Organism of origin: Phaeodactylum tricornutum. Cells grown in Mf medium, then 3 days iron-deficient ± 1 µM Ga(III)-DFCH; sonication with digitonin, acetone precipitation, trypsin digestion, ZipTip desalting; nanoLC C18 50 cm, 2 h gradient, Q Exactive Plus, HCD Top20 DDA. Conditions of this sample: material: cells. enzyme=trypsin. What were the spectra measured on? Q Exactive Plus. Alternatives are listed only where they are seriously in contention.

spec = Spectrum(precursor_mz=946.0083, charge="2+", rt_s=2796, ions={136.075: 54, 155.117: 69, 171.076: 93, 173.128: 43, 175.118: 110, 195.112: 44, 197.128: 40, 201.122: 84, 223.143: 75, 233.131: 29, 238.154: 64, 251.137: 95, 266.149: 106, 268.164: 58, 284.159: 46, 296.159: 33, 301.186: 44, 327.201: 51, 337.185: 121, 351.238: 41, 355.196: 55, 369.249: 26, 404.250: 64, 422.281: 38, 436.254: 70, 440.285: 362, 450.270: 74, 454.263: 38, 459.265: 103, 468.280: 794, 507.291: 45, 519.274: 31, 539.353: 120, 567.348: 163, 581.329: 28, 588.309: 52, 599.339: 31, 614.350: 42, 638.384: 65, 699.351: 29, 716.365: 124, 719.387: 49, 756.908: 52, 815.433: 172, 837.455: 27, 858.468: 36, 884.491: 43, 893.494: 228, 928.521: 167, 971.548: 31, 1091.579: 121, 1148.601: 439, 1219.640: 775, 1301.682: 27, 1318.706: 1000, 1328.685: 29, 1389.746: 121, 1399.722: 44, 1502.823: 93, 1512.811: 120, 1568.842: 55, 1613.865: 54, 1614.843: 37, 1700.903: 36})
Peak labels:
- 175.118: y1
- 459.265: y4
- 588.309: y5
- 716.365: y6
- 815.433: y7
- 928.521: y8
- 1091.579: y9
- 1148.601: y10
- 1219.640: y11
- 1318.706: y12
- 1389.746: y13
- 1502.823: y14
- 201.122: b2
- 1301.682: y12-NH3
- 173.128: a2
- 136.075: imm. Y
Proposed peptide: ISM[Carbamidomethyl]LAVAGYLVQENGIR
Assignment confidence: low, 55%
Also possible: [Carbamidomethyl]-ISMLAVAGYLVQENGIR, very low, 15%
Same sequence; the site is what is uncertain.